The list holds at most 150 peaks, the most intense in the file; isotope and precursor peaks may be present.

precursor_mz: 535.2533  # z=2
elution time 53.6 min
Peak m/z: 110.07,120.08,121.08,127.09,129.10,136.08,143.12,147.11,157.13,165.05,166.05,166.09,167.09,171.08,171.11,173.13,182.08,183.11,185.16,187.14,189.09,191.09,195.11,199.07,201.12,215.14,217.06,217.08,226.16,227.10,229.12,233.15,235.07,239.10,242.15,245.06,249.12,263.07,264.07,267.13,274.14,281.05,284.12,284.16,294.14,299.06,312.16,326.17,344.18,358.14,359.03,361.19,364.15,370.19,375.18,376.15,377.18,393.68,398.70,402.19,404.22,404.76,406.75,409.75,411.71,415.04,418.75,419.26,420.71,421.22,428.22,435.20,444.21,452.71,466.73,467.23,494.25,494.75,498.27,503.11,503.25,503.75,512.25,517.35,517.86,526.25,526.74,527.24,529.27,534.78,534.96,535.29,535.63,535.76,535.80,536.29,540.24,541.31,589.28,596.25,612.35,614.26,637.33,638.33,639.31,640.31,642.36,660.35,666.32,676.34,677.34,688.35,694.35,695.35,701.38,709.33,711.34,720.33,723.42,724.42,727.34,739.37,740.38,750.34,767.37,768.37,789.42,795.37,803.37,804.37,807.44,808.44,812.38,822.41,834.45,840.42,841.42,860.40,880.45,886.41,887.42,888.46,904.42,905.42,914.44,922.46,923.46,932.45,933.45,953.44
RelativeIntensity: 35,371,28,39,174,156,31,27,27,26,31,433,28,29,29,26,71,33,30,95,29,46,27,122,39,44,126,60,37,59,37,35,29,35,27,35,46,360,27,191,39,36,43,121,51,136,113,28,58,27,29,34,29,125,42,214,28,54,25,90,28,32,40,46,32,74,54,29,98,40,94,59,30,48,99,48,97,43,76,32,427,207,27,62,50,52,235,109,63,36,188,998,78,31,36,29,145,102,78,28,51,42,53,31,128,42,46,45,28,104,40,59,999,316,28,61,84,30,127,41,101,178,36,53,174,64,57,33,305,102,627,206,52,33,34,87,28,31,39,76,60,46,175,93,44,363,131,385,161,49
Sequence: M(+15.99)DLGRVDTF
Reliability: near certain
Modified residues: oxidation on M1
Chemical formula: C45H72N12O16S
Monoisotopic mass: 1068.4910 Da
Precursor error: +1.0 ppm
Matched intensity: 54%
Organism: Homo sapiens
Neutral mass: 1068.492 Da
Order not shown by the fragments: none
Fragment assignments: 120.08 immonium F, 121.08 immonium F isotope, 143.12 int. LG-28, 166.09 y1, 167.09 y1 isotope, 171.11 int. LG, 189.09 int. DT-28, 199.07 b2-64, 201.12 int. DL-28, 217.08 int. DT, 229.12 int. DL, 235.07 a2, 245.06 b2-18, 249.12 y2-18, 263.07 b2, 264.07 b2 isotope, 267.13 y2, 312.16 b3-64, 358.14 b3-18, 364.15 y3-18, 376.15 b3, 393.68 b7-17^2, 402.19 b7^2, 404.22 y7^2, 428.22 int. GRVD, 452.71 b8^2, 503.25 prec-64^2, 503.75 prec-64^2 isotope, 526.25 prec-18^2, 526.74 prec-17^2, 527.24 prec-17^2 isotope, 589.28 b5, 637.33 y5, 638.33 y5 isotope, 660.35 a6, 676.34 y6-18, 677.34 y6-18 isotope, 688.35 b6, 694.35 y6, 695.35 y6 isotope, 739.37 b7-64, 740.38 b7-64 isotope, 789.42 y7-18, 803.37 b7, 804.37 b7 isotope, 807.44 y7, 808.44 y7 isotope, 840.42 b8-64, 841.42 b8-64 isotope, 886.41 b8-18, 887.42 b8-18 isotope, 904.42 b8, 905.42 b8 isotope, 922.46 y8, 923.46 y8 isotope

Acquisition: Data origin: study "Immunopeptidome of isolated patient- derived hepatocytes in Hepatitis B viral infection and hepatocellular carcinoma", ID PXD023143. Sample species: Homo sapiens. Conditions of this sample: extract: HLA-I bound peptides (immunoprecipitation). The peptides under study were measured in the absence of a protease digestion step. Fragment spectra were generated by HCD and measured on Orbitrap Fusion Lumos.